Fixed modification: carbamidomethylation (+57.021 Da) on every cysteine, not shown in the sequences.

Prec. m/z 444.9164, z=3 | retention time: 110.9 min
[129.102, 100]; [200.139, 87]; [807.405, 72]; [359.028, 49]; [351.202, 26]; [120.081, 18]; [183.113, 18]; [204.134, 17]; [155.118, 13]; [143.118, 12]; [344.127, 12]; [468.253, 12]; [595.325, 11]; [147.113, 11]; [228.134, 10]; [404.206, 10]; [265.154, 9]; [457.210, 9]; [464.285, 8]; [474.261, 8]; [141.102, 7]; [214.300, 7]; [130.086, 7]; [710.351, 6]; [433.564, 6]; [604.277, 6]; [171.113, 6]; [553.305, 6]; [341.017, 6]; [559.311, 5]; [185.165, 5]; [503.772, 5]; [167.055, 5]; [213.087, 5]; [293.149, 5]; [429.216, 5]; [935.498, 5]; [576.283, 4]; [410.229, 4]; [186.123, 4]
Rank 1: NLVAKPDMLFGK
Confidence in the match: firm
Elemental formula: C61H101N15O16S
Calculated mass: 1331.7271 Da
Precursor error: +0.2 ppm
Matched intensity: 75%
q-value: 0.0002
Identified fragments:
[129.102, 100] y1-H2O; [200.139, 87] a2; [807.405, 72] y7; [359.028, 49] ?; [351.202, 26] y3; [120.081, 18] imm F; [183.113, 18] ?; [204.134, 17] y2; [155.118, 13] ?; [143.118, 12] internal VA-CO; [344.127, 12] internal PDM; [468.253, 12] y8++; [595.325, 11] y5; [147.113, 11] y1; [228.134, 10] b2; [404.206, 10] y7++; [265.154, 9] ?; [457.210, 9] internal PDML; [464.285, 8] y4; [474.261, 8] ?; [141.102, 7] ?; [214.300, 7] ?; [130.086, 7] y1-NH3; [710.351, 6] y6; [433.564, 6] ?; [604.277, 6] internal PDMLF; [171.113, 6] internal VA; [553.305, 6] y10++; [341.017, 6] ?; [559.311, 5] ?; [185.165, 5] ?; [503.772, 5] y9++; [167.055, 5] ?; [213.087, 5] internal PD; [293.149, 5] ?; [429.216, 5] ?; [935.498, 5] y8; [576.283, 4] ?; [410.229, 4] ?; [186.123, 4] y2-H2O

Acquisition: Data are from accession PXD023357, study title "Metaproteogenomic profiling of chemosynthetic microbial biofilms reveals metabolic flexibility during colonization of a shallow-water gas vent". Proteins were digested with trypsin.